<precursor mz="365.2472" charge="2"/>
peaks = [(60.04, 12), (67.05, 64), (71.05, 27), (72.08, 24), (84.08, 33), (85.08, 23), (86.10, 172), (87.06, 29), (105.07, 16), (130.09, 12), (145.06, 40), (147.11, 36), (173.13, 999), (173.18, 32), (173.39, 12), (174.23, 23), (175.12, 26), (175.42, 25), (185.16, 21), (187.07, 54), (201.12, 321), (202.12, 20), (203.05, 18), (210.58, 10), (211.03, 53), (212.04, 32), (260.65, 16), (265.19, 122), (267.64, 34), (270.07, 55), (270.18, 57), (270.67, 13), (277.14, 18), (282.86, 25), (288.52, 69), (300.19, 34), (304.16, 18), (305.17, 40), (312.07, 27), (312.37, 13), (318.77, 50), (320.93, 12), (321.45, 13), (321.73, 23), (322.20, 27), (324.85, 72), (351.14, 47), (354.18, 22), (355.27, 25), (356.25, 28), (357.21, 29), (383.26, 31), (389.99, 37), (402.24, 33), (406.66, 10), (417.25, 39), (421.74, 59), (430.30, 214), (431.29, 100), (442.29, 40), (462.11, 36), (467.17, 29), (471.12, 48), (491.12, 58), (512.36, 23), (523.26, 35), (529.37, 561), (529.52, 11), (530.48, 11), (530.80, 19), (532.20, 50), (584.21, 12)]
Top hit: SIVGLLK
Match confidence: likely, 75%
Precursor neutral mass: 728.480 Da
Peak labels: 60.04: a1; 72.08: V immonium; 86.10: L/I immonium; 130.09: y1-NH3; 173.13: a2; 201.12: b2; 265.19: y5++; 270.18: int(IVG); 321.73: y6++; 355.27: y3-H2O; 356.25: parent-H2O++; 357.21: b4; 430.30: y4; 529.37: y5

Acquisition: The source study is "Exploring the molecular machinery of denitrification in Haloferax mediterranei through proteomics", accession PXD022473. Sample species: Haloferax mediterranei ATCC 33500. Sample details: strain: R-4 (ATCC 33500); material: membrane fraction (detergent micelles); genotype: wild type; treatment: anaerobic with 50 mM nitrate (denitrifying); time: 6 days anaerobic incubation; medium: 20% salt water with 0.5% yeast extract; extract: Triton X-100 solubilised membrane proteins; method: reversed-phase peptide LC, positive ESI QTOF, Auto MS/MS. Proteins were cut into peptides with trypsin. Frag. method: CID.